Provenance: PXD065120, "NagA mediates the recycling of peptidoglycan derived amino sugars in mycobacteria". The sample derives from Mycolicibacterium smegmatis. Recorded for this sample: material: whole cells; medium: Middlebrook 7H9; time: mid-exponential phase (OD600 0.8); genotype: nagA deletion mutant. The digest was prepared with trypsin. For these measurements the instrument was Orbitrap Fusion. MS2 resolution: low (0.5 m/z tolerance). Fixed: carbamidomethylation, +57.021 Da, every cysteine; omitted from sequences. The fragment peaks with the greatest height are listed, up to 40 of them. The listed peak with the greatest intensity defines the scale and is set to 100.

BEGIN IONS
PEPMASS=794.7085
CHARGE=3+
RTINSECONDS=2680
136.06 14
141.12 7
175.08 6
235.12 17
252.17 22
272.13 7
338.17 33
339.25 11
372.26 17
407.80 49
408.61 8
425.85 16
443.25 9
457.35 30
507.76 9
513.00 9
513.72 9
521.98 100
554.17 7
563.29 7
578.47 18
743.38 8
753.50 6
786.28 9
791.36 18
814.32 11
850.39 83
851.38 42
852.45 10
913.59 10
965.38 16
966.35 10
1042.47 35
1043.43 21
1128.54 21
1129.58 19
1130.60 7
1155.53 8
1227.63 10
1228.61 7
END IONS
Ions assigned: 136.06 -> imm. Y, 175.08 -> y1, 235.12 -> b2-NH3, 252.17 -> b2, 272.13 -> b5^2, 338.17 -> y2, 372.26 -> b7^2, 407.80 -> b8^2, 425.85 -> y7^2, 457.35 -> b9^2, 513.00 -> b10-H2O^2, 521.98 -> b10^2, 554.17 -> y4, 578.47 -> b11^2, 743.38 -> b7, 753.50 -> y6, 786.28 -> a8, 814.32 -> b8, 850.39 -> y7, 851.38 -> y7 13C, 965.38 -> y8 or b18^2, 1042.47 -> b10, 1043.43 -> b10 13C, 1128.54 -> y9, 1155.53 -> b11, 1227.63 -> y10, 1228.61 -> y10 13C
Proposed peptide: NHPGHAEAVEIVYDPAQTDYR (almost certain)
Theoretical neutral mass: 2381.1036 Da
Precursor error: +0.0 ppm
Intensity explained: 82%
Bonds covered: 13 of 20
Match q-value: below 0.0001
Taxon: Mycolicibacterium smegmatis
Measured neutral mass: 2381.104 Da